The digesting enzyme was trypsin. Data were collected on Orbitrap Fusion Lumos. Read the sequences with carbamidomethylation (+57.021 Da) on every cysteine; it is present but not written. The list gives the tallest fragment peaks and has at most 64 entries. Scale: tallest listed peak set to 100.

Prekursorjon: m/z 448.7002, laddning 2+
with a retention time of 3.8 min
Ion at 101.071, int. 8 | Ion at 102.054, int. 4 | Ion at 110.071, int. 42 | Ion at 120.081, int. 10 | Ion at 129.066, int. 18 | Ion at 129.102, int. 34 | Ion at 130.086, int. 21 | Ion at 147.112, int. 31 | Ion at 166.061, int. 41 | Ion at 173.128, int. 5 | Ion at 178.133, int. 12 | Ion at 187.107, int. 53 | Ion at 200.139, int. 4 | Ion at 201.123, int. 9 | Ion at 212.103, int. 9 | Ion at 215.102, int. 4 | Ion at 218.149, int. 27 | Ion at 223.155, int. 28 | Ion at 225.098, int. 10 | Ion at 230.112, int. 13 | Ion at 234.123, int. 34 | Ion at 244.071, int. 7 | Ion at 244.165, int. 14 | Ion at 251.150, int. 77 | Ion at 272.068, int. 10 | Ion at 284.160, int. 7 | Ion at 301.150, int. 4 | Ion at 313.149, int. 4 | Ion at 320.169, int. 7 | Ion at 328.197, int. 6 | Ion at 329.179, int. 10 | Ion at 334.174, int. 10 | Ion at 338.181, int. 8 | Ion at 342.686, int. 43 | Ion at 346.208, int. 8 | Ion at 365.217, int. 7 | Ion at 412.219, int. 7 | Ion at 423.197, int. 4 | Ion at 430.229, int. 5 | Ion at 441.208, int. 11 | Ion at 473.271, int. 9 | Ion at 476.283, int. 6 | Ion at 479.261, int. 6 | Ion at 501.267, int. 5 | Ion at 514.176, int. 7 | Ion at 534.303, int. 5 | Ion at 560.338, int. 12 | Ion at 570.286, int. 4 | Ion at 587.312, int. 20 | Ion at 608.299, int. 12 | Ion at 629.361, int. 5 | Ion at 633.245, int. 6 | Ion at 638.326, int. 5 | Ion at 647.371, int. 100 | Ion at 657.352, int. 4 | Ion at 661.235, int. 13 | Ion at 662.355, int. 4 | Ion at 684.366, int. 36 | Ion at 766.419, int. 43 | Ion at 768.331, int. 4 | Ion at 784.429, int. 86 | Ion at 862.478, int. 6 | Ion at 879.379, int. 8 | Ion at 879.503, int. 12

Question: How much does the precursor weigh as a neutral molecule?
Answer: The expression (m/z − 1.00728) × 2 evaluates to 895.386 Da.

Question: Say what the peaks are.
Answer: y1 (147.112), y2 (218.149), y3 (365.217), y4 (479.261), y5 (608.299), y6 (768.331), y1-H2O (129.102), y1-NH3 (130.086), y2-H2O (200.139), y2-NH3 (201.123), b2-NH3 (272.068), b5-H2O (661.235), a1 (101.071), imm(E) (102.054), imm(F) (120.081)

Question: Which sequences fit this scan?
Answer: QCENFAK
How sure: almost certain, 99%

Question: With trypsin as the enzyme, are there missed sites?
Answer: None present.